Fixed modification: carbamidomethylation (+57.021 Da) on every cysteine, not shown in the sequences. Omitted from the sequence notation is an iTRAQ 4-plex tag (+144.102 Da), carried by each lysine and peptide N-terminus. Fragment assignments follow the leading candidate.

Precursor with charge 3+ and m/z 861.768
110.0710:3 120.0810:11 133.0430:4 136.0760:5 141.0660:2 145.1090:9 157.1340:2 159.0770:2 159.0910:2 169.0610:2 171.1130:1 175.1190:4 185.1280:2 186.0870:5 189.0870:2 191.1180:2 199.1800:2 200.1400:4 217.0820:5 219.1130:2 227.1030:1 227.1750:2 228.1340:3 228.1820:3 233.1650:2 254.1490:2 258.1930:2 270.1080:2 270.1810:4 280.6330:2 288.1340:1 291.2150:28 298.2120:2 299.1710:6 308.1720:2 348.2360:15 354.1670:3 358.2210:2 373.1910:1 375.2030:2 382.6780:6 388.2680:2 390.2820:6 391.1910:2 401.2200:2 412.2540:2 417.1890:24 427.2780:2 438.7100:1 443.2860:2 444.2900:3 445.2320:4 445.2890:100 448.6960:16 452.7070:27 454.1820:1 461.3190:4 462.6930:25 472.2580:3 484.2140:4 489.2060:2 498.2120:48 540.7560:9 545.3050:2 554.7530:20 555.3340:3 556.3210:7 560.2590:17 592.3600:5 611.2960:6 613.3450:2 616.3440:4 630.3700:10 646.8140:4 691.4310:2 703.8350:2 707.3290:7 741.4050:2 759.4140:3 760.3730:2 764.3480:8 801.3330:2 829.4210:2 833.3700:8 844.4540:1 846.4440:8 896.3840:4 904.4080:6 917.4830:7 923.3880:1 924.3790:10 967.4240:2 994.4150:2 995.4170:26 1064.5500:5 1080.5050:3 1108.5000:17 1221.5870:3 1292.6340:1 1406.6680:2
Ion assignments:
445.2890,y3
498.2120,b7^2+
291.2150,y1
995.4170,b7
462.6930,b6^2+
554.7530,b8^2+
560.2590,b3
1108.5000,b8
348.2360,y2
120.0810,imm F
924.3790,b6
630.3700,y5
145.1090,intact tag
846.4440,y7
764.3480,b5
556.3210,y4-NH3
707.3290,b4
917.4830,y8
382.6780,b5^2+
611.2960,b9^2+
299.1710,int(LAN)
186.0870,int(AN)
1064.5500,y9
217.0820,int(SE)
136.0760,imm Y
445.2320,b2
896.3840,a6
200.1400,int(NL-CO)
133.0430,imm C(cam)
646.8140,b10^2+
110.0710,imm H
228.1340,int(NL)
1080.5050,a8
1221.5870,b9
759.4140,y6
555.3340,y4-H2O
354.1670,b4^2+
760.3730,b12^2+
185.1280,int(AL)
157.1340,int(AL-CO)
741.4050,y6-H2O
308.1720,b1
427.2780,y3-H2O
280.6330,b3^2+
412.2540,int(LLAN)
967.4240,a7
199.1800,int(LL-CO)
219.1130,int(FA)
189.0870,int(SE-CO)
141.0660,int(AS-H2O)
375.2030,int(NLF)
1406.6680,b11
191.1180,int(FA-CO)
298.2120,int(ALL)
489.2060,b7-H2O^2+
703.8350,b11^2+
227.1750,int(LL)
613.3450,y5-NH3
159.0770,int(AS)
829.4210,y7-NH3
Leading candidate: YHDFGCALLANLFASEGQPGK
Posterior probability: 99%
Modified residues: only the fixed ones | Formula: C111[13C]6H175N29[15N]2O33S | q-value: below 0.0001 | Measured neutral mass: 2582.282 Da | Residues the ladder does not order: G17-Q18

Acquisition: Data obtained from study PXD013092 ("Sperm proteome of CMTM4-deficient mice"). The sample under study is from Mus musculus. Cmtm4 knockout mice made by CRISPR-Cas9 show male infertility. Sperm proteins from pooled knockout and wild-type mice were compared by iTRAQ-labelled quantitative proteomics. Recorded for this sample: material: sperm; itraq mix: Cmtm4 knockout and wild type. The proteins had been digested by trypsin. The instrument used was Q Exactive.